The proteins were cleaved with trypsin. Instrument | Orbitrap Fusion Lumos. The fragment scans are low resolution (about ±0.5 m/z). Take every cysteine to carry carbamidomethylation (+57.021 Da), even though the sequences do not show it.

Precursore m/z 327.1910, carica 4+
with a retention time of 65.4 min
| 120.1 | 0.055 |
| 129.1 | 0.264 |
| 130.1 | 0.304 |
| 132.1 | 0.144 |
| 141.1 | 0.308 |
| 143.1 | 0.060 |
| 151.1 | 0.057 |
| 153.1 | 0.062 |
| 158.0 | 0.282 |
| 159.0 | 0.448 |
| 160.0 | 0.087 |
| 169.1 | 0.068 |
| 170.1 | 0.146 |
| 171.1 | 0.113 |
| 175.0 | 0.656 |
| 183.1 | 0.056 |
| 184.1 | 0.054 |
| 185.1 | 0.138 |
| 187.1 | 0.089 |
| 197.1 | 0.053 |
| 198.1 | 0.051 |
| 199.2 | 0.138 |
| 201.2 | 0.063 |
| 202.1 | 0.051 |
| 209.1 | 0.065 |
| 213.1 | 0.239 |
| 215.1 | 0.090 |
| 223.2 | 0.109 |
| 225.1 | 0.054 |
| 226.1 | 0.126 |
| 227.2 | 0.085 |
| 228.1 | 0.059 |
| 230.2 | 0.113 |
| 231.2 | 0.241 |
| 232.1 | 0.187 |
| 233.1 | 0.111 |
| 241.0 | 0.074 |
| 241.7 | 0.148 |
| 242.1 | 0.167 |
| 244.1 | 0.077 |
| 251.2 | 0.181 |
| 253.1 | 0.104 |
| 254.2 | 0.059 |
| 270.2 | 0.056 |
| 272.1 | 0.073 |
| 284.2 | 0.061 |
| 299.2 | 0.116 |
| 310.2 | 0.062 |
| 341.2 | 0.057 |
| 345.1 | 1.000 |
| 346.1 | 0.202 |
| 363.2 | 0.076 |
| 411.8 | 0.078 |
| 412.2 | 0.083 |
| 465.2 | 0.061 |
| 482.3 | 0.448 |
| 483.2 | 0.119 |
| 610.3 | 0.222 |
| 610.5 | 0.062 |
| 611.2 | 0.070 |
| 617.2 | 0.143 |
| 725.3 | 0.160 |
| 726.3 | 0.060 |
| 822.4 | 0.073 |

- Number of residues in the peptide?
  The peptide is 11 residues long.

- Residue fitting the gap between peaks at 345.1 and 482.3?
  It works out to 137.2, which fits histidine (H) (residue mass 137.1).

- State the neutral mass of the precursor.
  In daltons, 1304.735, from (m/z − 1.00728) × 4.

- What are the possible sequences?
  IIWAPDKHLGR
Certainty: very high

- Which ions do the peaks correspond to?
  y1-17 at 158.0 | Imm-W at 159.0 | y1 at 175.0 | a2 at 199.2 | b2-18 at 209.1 | y4^2 at 241.7 | y3 at 345.1 | y6^2 at 363.2 | y7^2 at 411.8 | y4-17 at 465.2 | y4 at 482.3 | y4+i at 483.2 | y5 at 610.3 | y6 at 725.3 | y6+i at 726.3 | y7 at 822.4